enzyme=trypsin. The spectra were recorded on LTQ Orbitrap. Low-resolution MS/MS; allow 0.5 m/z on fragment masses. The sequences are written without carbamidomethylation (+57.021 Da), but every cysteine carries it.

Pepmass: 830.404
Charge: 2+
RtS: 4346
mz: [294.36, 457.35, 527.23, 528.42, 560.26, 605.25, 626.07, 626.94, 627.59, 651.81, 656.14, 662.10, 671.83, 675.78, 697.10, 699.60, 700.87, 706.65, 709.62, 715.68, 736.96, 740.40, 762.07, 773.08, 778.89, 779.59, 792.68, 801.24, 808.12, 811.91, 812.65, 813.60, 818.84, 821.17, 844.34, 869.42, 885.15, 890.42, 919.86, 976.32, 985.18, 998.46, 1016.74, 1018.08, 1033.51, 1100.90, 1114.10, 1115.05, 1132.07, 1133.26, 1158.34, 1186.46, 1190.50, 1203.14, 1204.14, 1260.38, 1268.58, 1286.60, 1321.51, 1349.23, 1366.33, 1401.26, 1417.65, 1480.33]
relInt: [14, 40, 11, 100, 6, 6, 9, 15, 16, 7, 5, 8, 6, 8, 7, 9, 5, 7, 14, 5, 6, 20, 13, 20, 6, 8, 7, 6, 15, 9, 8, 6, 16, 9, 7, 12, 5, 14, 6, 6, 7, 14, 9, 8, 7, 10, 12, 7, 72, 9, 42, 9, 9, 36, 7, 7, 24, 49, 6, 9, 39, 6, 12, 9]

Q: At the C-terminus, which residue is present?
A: That is arginine (R).

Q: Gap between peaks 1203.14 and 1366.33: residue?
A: That is a gap of 163.19, so it matches tyrosine (Y) (residue mass 163.06).

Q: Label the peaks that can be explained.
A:
294.36,y2
457.35,y3
528.42,y4
662.10,b6
709.62,y11++
740.40,y6
773.08,b7-H2O or y12++
821.17,precursor-H2O++
869.42,y7
998.46,y8
1033.51,b9
1158.34,y9
1186.46,b11-NH3
1203.14,b11
1204.14,b11 iso1
1268.58,y10-H2O
1286.60,y10
1366.33,b12
1417.65,y11

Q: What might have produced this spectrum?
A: GGQMQCEELVAYLR[Label:13C(6)]
Probability: 99%